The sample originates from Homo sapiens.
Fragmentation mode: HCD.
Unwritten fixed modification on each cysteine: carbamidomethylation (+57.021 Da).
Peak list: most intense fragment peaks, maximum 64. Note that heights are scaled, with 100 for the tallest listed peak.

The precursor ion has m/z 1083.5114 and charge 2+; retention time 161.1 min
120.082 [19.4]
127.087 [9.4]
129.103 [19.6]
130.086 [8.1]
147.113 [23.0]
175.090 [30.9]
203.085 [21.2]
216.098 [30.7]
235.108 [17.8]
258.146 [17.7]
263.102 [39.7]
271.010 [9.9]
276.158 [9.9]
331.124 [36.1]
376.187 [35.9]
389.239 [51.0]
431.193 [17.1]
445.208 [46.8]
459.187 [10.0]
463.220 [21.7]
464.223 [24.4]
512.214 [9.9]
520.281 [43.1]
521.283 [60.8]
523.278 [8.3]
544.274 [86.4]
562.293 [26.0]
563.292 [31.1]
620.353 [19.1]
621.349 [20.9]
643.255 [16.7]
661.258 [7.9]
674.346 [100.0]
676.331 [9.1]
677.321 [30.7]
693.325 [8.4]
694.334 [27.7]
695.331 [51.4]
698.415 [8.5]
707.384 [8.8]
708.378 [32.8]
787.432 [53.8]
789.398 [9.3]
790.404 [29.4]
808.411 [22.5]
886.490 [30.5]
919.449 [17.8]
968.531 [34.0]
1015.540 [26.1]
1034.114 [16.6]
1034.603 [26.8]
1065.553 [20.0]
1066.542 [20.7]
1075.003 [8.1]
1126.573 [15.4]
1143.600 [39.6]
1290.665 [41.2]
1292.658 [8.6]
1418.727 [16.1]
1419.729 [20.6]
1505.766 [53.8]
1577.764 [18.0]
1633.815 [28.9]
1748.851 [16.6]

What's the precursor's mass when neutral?
In daltons, 2165.008, from (m/z − 1.00728) × 2.

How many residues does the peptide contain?
Length: 19 residues.

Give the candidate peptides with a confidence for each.
AMSQDGASQFQEVIRQELE [very strong]

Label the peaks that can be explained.
y5 (674.346) | y6 (787.432) | y7 (886.490) | y8 (1015.540) | y9 (1143.600) | y10 (1290.665) | y11 (1418.727) | y12 (1505.766) | y14 (1633.815) | y15 (1748.851) | b2 (203.085) | b7 (661.258) | y9-NH3 (1126.573) | y9-H2O 2+ (563.292) | y14-H2O 2+ (808.411) | b7-H2O (643.255) | a2 (175.090) | precursor-NH3 2+ (1075.003) | int. GAS (216.098) | int. SQD (331.124) | immonium F (120.082) | y11 M+1 (1419.729)

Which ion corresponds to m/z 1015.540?
The ion y8 gives the peak at m/z 1015.540; it corresponds to the last 8 residues (EVIRQELE), charge 1+.

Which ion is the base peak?
The ion at m/z 674.346 is y5, corresponding to the last 5 residues (RQELE), charge 1+.

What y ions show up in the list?
y5, y6, y7, y8, y9, y10, y11, y12, y14 and y15.

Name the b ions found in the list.
b2 and b7.